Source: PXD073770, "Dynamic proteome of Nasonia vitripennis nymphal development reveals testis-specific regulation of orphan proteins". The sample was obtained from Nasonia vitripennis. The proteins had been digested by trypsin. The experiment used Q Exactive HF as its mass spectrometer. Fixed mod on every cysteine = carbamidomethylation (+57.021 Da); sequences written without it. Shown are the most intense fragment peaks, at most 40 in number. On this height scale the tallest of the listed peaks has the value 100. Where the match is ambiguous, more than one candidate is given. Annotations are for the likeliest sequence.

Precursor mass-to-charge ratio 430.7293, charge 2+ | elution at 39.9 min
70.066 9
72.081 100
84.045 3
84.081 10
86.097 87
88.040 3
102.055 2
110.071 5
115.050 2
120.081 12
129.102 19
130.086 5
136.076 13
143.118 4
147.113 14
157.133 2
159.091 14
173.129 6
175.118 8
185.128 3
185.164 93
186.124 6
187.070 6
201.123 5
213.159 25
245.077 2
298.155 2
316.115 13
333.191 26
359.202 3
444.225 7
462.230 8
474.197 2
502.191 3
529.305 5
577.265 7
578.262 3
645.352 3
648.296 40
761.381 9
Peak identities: y1 147.113; y2 333.191; y3 462.230; y4 577.265; y5 648.296; y6 761.381; b2 213.159; y1-H2O 129.102; y1-NH3 130.086; y3-H2O 444.225; a2 185.164; internal LA-CO 157.133; internal LA 185.128; internal AD 187.070; internal DE 245.077; internal ADE 316.115; internal ADEW 502.191; Imm-V 72.081; Imm-E-H2O 84.045; Imm-K-NH3 84.081; Imm-L/I 86.097; Imm-D 88.040; Imm-E 102.055; Imm-W 159.091
Suggested sequence: VLADEWK (confident)
Formula: C40H61N9O12
Calculated mass: 859.4440 Da
Organism: Nasonia vitripennis
Measured neutral mass: 859.444 Da
Order not fixed by the main ion series: none